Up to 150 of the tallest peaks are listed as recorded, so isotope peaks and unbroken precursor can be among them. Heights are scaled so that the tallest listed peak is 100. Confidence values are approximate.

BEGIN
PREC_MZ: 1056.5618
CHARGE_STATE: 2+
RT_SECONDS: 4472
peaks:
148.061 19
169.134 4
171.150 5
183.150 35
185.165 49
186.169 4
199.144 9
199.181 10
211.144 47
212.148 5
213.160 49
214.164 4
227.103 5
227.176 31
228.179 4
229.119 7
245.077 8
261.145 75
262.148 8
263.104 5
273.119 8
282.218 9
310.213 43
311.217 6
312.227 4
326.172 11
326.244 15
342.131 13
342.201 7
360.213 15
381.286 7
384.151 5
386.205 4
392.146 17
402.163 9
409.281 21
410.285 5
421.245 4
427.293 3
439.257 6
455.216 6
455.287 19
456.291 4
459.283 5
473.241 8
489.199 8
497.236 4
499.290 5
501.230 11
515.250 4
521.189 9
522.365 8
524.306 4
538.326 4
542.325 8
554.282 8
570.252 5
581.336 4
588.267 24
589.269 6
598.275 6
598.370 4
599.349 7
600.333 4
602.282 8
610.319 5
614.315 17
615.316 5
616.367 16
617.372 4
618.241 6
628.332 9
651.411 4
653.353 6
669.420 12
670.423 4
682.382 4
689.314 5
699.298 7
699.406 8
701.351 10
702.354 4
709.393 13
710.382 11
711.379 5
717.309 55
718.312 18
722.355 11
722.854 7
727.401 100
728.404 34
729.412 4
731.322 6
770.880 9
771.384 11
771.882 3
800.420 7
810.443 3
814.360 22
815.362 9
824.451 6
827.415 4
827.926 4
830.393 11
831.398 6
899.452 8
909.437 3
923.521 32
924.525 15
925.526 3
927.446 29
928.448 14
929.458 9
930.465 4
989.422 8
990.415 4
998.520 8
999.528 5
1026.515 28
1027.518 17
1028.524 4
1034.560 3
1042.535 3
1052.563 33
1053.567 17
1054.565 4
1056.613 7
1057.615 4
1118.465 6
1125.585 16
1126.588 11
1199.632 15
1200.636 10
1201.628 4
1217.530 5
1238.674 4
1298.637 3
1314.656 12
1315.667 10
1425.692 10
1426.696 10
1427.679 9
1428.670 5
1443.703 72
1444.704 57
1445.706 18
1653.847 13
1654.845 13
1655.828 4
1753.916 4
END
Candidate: ILVESGQPVEFDEPLVVIE, secure
Elemental formula: C97H154N20O32 | Monoisotopic mass: 2111.1038 Da | Intensity explained: 58% | Cleavages seen: 15 of 18 | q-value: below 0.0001 | Source protein: Biotin carboxyl carrier protein of acetyl-CoA carboxylase (accB, A0A6L9JU80) | Residues: 138-156
Ion assignments: 148.06 y1 | 261.15 y2 | 360.21 y3 | 459.28 y4 | 669.42 y6 | 227.18 b2 | 326.24 b3 | 455.29 b4 | 542.33 b5 | 727.40 b7 | 824.45 b8 | 923.52 b9 | 1052.56 b10 | 1199.63 b11 | 1314.66 b12 | 1443.70 b13 | 1653.85 b15 | 342.20 y3-H2O | 651.41 y6-H2O | 524.31 b5-H2O | 581.34 b6-H2O | 709.39 b7-H2O | 1034.56 b10-H2O | 1425.69 b13-H2O | 199.18 a2 | 427.29 a4 | 699.41 a7 | 273.12 internal-SGQ | 310.21 internal-PLV | 312.23 internal-LVV | 326.17 internal-PVE | 342.13 internal-DEP | 392.15 internal-EFD | 402.16 internal-ESGQ | 409.28 internal-PLVV | 439.26 internal-EPLV | 455.22 internal-DEPL | 473.24 internal-PVEF | 489.20 internal-FDEP | 521.19 internal-EFDE | 522.37 internal-PLVVI | 588.27 internal-PVEFD | 717.31 internal-PVEFDE | 228.18 b2 M+1 | 262.15 y2 M+1 | 311.22 internal-PLV M+1 | 410.29 internal-PLVV M+1 | 456.29 b4 M+1 | 589.27 internal-PVEFD M+1 | 670.42 y6 M+1 | 718.31 internal-PVEFDE M+1 | 728.40 b7 M+1 | 729.41 b7 M+2 | 924.53 b9 M+1 | 925.53 b9 M+2 | 1053.57 b10 M+1 | 1054.57 b10 M+2 | 1200.64 b11 M+1 | 1201.63 b11 M+2 | 1315.67 b12 M+1 | 1426.70 b13-H2O M+1 | 1427.68 b13-H2O M+2 | 1428.67 b13-H2O M+3 | 1444.70 b13 M+1 | 1445.71 b13 M+2 | 1654.85 b15 M+1 | 1655.83 b15 M+2

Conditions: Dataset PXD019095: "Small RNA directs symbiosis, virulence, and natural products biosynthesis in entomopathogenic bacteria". The biological source of the sample is Photorhabdus laumondii. Digested with trypsin. Mass spectrometer used: Q Exactive.